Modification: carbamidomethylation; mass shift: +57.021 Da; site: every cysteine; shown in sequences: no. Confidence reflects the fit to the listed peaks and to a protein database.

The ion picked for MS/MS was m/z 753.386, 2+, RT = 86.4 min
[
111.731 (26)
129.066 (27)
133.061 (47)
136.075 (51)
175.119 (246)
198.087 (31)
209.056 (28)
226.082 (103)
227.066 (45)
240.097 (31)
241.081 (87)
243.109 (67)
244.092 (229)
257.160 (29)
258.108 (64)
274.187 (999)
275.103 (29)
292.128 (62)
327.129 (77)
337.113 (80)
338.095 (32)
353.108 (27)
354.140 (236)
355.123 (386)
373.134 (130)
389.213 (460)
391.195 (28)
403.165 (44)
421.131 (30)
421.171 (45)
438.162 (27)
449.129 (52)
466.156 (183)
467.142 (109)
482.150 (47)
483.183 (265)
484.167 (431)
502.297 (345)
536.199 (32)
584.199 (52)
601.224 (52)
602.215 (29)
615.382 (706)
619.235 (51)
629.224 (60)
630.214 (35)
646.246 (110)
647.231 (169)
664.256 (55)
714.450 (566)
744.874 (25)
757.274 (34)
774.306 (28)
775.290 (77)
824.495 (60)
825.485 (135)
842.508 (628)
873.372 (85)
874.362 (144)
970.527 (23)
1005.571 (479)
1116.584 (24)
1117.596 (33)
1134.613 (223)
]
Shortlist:
1. QN(+0.98)QEYQVLLDVR - 0.98
Modifications: deamidation on N2
Chemical formula: C65H104N18O23
Calculated mass: 1504.7522 Da
Intensity explained: 85%
Cleavages seen: 10 of 11
Residues whose order the peaks leave open: Q1-N2
Peak annotations: 136.075 = Imm-Y; 175.119 = y1; 226.082 = b2-H2O; 227.066 = b2-NH3; 240.097 = int QE-H2O; 244.092 = b2; 257.160 = y2-NH3; 258.108 = int QE; 274.187 = y2; 292.128 = int YQ; 354.140 = b3-H2O; 355.123 = b3-NH3; 373.134 = int N(+0.98)QE; 389.213 = y3; 391.195 = int YQV; 421.171 = int QEY; 483.183 = b4-H2O; 484.167 = b4-NH3; 502.297 = y4; 536.199 = int N(+0.98)QEY; 615.382 = y5; 646.246 = b5-H2O; 647.231 = b5-NH3; 664.256 = b5; 714.450 = y6; 744.874 = prec-NH3^2; 774.306 = b6-H2O; 775.290 = b6-NH3; 824.495 = y7-H2O; 825.485 = y7-NH3; 842.508 = y7; 873.372 = b7-H2O; 874.362 = b7-NH3; 1005.571 = y8; 1117.596 = y9-NH3; 1134.613 = y9

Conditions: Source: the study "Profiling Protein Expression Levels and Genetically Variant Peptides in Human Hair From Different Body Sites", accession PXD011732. The analysed material came from Homo sapiens. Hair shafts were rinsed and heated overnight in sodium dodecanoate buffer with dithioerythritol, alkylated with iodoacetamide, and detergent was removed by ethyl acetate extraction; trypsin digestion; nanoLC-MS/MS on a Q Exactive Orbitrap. Digestion enzyme: trypsin. Data were collected with HCD fragmentation on Q Exactive.